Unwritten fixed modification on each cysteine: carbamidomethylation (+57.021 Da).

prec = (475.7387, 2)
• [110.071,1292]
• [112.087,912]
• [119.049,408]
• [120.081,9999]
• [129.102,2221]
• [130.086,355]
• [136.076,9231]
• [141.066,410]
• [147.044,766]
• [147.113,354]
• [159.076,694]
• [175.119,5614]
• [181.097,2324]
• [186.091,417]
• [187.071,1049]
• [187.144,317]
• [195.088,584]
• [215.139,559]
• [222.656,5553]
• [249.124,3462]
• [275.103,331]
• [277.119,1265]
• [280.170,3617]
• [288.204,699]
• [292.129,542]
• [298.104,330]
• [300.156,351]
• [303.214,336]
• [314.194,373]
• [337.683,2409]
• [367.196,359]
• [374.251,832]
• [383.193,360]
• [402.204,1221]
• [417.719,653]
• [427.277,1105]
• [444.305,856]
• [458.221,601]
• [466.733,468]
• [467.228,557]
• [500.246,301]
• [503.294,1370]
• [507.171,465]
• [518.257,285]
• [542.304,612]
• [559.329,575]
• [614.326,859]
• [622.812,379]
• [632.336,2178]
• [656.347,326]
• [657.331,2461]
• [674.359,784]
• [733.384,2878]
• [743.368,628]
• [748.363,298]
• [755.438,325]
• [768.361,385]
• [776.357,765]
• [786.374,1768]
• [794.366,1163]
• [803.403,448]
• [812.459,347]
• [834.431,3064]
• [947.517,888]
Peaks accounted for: 175.119 [y1 +R], 444.305 [y3 +IR], 559.329 [y4 +D], 280.170 [y4^2+], 674.359 [y5 +D], 337.683 [y5^2+], 803.403 [y6 +E], 402.204 [y6^2+], 277.119 [b2 +FE], 507.171 [b4 +DD], 776.357 [b6 +IR], 314.194 [y2-NH3], 427.277 [y3-NH3], 542.304 [y4-NH3], 656.347 [y5-H2O], 657.331 [y5-NH3], 786.374 [y6-NH3], 249.124 [a2], 748.363 [a6], 466.733 [precursor-H2O^2+], 467.228 [precursor-NH3^2+], 500.246 [internal-DDIR], 112.087 [immonium R-NH3], 120.081 [immonium F]
Interpretation: FEDDIRR (prob. 99%)
Error: +1.2 ppm
Matched intensity: 47%
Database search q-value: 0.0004
Probably co-isolated: YQGELTTEEAKR [z=3] - 292.129 [b2], 303.214 [y2], 374.251 [y3], 503.294 [y4], 632.336 [y5], 733.384 [y6], 834.431 [y7], 947.517 [y8]

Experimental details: Digest: trypsin. MS/MS on Orbitrap Exploris 480, fragmentation by HCD.